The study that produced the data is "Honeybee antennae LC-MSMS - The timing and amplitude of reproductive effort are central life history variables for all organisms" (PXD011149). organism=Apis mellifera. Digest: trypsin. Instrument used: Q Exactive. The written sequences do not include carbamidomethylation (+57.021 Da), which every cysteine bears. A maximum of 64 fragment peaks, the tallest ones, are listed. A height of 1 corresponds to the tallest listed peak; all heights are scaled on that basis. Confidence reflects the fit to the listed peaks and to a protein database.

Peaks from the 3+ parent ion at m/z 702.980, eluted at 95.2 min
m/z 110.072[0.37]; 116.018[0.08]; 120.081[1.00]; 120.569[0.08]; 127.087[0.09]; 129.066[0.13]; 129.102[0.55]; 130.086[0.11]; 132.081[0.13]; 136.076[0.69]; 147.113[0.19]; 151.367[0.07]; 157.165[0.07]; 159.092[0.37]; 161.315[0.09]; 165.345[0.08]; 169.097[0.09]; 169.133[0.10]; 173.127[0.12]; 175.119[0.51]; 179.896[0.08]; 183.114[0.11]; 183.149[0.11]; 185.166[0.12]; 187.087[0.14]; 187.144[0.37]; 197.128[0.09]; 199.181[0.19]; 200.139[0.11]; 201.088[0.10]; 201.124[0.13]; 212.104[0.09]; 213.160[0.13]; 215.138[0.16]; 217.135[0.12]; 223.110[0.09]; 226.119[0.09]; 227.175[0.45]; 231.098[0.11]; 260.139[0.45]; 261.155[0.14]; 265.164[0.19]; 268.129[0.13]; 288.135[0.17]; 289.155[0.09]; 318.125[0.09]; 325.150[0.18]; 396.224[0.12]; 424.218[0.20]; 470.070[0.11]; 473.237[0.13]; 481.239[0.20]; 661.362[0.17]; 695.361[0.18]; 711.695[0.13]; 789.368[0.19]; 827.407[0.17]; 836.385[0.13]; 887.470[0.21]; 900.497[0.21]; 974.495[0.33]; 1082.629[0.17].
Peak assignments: 147.113 = y1+ +K, 261.155 = y2+ +N, 424.218 = y3+ +Y, 695.361 = y6+ +SAL, 288.135 = b2+ +TW, 129.102 = y1-H2O+, 130.086 = y1-NH3+, 260.139 = a2+, 120.081 = imm. F, 136.076 = imm. Y, 159.092 = imm. W
Call: TWDGFDPFNNSMSALYNK
P(correct): 0.90
Elemental formula: C95H131N23O30S; Calculated monoisotopic mass: 2105.9153 Da; Explained intensity: 34%; Bonds covered: 5 of 17; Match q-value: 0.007; Order not fixed by the main ion series: T1-W2, D3-M12, S13-L15